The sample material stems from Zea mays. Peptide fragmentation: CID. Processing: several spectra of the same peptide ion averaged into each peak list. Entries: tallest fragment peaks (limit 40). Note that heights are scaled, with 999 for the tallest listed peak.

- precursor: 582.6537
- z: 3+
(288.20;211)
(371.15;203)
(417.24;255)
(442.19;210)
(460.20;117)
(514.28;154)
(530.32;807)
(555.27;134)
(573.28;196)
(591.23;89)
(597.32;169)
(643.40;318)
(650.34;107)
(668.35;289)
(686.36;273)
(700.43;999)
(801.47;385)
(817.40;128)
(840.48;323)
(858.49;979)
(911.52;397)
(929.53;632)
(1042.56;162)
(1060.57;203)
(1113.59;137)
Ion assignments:
y2 +LR 288.20
y3 +E 417.24
y4 +I 530.32
y5 +L 643.40
y6 +G 700.43
y7 +T 801.47
y8 +G 858.49
y9 +A 929.53
y10 +M 1060.57
b5 514.28
b7 +TA 686.36
b8 +M 817.40
y8-H2O 840.48
y9-H2O 911.52
y10-H2O 1042.56
y11-H2O 1113.59
b6-H2O 597.32
b7-H2O 668.35
Match: LISEATAMAGTGLIELR (almost certain, 99%)
Chemical formula: C75H132N20O25S
Explained intensity: 87%
Bond coverage: 10 of 16
Order not shown by the fragments: L1-A5, T6-A7, L16-R17